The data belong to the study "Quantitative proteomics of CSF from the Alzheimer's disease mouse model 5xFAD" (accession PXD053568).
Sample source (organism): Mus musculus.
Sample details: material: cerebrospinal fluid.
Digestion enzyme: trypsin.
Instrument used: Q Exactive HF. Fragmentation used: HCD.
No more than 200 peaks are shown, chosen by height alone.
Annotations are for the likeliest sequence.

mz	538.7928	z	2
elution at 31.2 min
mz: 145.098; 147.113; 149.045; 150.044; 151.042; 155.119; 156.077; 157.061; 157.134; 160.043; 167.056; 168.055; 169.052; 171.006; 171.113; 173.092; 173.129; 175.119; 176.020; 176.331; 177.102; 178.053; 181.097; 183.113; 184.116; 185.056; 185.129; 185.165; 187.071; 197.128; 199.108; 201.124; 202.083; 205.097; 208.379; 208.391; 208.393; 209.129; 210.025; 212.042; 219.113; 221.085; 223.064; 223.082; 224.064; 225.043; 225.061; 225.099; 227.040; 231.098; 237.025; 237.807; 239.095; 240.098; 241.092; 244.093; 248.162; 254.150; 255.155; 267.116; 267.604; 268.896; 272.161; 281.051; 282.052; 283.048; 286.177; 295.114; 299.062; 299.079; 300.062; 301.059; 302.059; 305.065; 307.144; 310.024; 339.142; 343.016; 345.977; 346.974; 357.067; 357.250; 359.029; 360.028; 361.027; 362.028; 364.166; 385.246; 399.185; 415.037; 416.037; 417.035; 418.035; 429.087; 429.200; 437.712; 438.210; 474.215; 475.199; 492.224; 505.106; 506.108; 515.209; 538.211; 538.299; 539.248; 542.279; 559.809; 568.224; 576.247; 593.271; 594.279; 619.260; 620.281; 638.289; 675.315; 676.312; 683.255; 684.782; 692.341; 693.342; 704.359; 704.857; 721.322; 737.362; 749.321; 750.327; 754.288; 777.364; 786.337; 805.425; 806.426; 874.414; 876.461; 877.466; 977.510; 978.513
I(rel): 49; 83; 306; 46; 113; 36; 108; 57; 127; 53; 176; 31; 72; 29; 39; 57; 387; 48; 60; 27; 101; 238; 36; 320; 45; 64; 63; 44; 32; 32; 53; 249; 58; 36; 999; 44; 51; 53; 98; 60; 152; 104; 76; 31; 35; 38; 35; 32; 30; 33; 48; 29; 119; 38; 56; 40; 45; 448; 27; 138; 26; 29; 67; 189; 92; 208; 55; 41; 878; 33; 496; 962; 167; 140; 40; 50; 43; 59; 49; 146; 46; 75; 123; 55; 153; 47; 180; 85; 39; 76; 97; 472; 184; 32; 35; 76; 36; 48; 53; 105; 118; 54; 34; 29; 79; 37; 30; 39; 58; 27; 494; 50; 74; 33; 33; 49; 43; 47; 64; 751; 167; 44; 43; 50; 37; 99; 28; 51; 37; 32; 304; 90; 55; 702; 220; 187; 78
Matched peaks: 147.11 is y1 +K | 307.14 is y2 +C(+57.02) | 364.17 is y3 +G | 492.22 is y4 +Q | 593.27 is y5 +T | 692.34 is y6 +V | 805.43 is y7 +I | 876.46 is y8 +A | 977.51 is y9 +T | 201.12 is b2 +VT | 272.16 is b3 +A | 385.25 is b4 +I | 474.22 is y4-18 | 475.20 is y4-17 | 576.25 is y5-17 | 675.32 is y6-17 | 183.11 is b2-18 | 254.15 is b3-18 | 173.13 is a2 | 357.25 is a4 | 286.18 is internal-TAI | 184.12 is b2-18 M+1 | 255.16 is b3-18 M+1 | 594.28 is y5 M+1 | 676.31 is y6-17 M+1 | 693.34 is y6 M+1 | 806.43 is y7 M+1 | 877.47 is y8 M+1 | 978.51 is y9 M+1
Top hit: VTAIVTQGC(+57.02)K (99%)
Modifications: carbamidomethylation on C9 | Chemical formula: C45H81N13O15S | Precursor error: +1.4 ppm | Cleavages seen: 9 of 9 | Measured neutral mass: 1075.571 Da | Stretches of unproven order: none